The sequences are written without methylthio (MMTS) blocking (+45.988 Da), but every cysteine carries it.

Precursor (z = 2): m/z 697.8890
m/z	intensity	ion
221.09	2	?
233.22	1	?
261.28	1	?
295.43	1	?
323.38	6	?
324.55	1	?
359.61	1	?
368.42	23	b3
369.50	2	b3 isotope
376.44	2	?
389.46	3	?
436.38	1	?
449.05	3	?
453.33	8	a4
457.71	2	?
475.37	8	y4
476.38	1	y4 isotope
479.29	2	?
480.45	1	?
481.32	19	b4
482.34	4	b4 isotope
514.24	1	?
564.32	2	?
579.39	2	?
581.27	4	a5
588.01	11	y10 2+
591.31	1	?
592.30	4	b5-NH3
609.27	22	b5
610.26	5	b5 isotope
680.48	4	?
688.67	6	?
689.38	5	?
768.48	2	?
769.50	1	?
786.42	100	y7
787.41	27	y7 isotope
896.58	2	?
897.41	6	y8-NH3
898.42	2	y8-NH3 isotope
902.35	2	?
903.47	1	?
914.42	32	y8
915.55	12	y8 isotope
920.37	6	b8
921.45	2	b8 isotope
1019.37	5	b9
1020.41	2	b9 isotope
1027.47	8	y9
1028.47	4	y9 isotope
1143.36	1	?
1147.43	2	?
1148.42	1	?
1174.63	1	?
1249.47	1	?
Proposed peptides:
* GYFIQPTIVQTK (prob. 0.99)
Observed mass: 1393.763 Da

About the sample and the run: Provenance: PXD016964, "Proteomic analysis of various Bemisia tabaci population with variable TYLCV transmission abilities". Sample organism: Bemisia tabaci. Whole-body proteomes of nine laboratory-reared whitefly populations from two cryptic species (MEAM1 and MED) differing in their ability to transmit Tomato yellow leaf curl virus were compared. The aim was to find insect and bacterial symbiont proteins associated with efficient virus transmission, with three biological and three technical replicates per population. Recorded for this sample: material: whole adult insects; medium: cotton seedlings. Proteins were subjected to digestion with trypsin. Instrument used: LTQ Orbitrap Velos. Fragment m/z values are accurate only to about 0.5.